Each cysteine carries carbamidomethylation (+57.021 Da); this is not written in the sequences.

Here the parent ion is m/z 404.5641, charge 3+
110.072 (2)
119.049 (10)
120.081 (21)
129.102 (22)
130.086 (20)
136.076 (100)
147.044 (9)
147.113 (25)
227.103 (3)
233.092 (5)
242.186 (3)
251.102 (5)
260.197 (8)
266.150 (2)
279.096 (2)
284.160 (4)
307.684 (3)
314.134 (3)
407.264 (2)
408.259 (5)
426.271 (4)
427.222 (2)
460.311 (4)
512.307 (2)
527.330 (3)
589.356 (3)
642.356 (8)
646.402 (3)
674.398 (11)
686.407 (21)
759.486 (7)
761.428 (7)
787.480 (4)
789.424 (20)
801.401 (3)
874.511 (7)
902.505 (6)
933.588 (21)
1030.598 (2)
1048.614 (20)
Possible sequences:
1) YDGLRTVFIK: almost certain, 99%
PTMs: none
Chemical formula: C57H90N14O15
Theoretical neutral mass: 1210.6710 Da
Mass error: -0.4 ppm
Bonds covered: 5 of 9
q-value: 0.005
Species: Danio rerio
Residues whose order the peaks leave open: G3-V7
Peak annotations:
110.072 (2) <n/a>
119.049 (10) <n/a>
120.081 (21) <imm F>
129.102 (22) <y1-H2O>
130.086 (20) <y1-NH3>
136.076 (100) <imm Y>
147.044 (9) <n/a>
147.113 (25) <y1>
227.103 (3) <n/a>
233.092 (5) <n/a>
242.186 (3) <y2-H2O>
251.102 (5) <a2>
260.197 (8) <y2>
266.150 (2) <n/a>
279.096 (2) <b2>
284.160 (4) <n/a>
307.684 (3) <n/a>
314.134 (3) <n/a>
407.264 (2) <y3>
408.259 (5) <n/a>
426.271 (4) <n/a>
427.222 (2) <n/a>
460.311 (4) <n/a>
512.307 (2) <n/a>
527.330 (3) <n/a>
589.356 (3) <n/a>
642.356 (8) <n/a>
646.402 (3) <n/a>
674.398 (11) <n/a>
686.407 (21) <n/a>
759.486 (7) <n/a>
761.428 (7) <n/a>
787.480 (4) <n/a>
789.424 (20) <n/a>
801.401 (3) <n/a>
874.511 (7) <n/a>
902.505 (6) <n/a>
933.588 (21) <y8>
1030.598 (2) <y9-H2O>
1048.614 (20) <y9>

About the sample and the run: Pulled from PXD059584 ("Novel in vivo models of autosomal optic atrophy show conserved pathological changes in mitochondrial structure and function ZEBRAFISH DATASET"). Taxonomy: Danio rerio. The digest was prepared with trypsin. Run on Q Exactive. These are deconvoluted peaks, so an ion of higher charge, the precursor included, can appear at its 1+ m/z.